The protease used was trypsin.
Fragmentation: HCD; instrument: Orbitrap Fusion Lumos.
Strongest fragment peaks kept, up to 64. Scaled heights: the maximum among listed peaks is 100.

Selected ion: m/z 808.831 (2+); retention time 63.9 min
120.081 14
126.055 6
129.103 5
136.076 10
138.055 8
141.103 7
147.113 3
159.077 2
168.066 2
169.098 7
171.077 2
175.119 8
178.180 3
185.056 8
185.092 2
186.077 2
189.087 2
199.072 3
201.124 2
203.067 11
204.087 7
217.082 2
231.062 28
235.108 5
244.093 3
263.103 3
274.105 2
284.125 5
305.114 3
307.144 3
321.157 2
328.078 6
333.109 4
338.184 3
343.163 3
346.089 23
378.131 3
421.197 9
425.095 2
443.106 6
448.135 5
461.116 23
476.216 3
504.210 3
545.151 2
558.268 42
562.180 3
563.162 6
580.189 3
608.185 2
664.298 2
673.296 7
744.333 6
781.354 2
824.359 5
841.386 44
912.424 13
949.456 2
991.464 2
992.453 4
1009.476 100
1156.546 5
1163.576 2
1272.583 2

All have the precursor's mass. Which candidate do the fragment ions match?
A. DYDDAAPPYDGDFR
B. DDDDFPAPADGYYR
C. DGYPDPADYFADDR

Option B: DDDDFPAPADGYYR. Matched b and y fragment ions: 2 for A, 14 for B and 2 for C.

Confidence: very strong
Peak labels: 120.081 Imm-F, 136.076 Imm-Y, 141.103 int PA-CO, 169.098 int PA, 175.119 y1, 203.067 a2, 231.062 b2, 235.108 int DF-CO, 244.093 int ADG, 263.103 int DF, 284.125 int PAD, 321.157 y2-NH3, 328.078 b3-H2O, 338.184 y2, 346.089 b3, 378.131 int DDF, 421.197 y7++, 443.106 b4-H2O, 461.116 b4, 504.210 int PADGY, 558.268 y4, 580.189 a5, 608.185 b5, 673.296 y5, 744.333 y6, 824.359 y7-NH3, 841.386 y7, 912.424 y8, 991.464 y9-H2O, 992.453 y9-NH3, 1009.476 y9, 1156.546 y10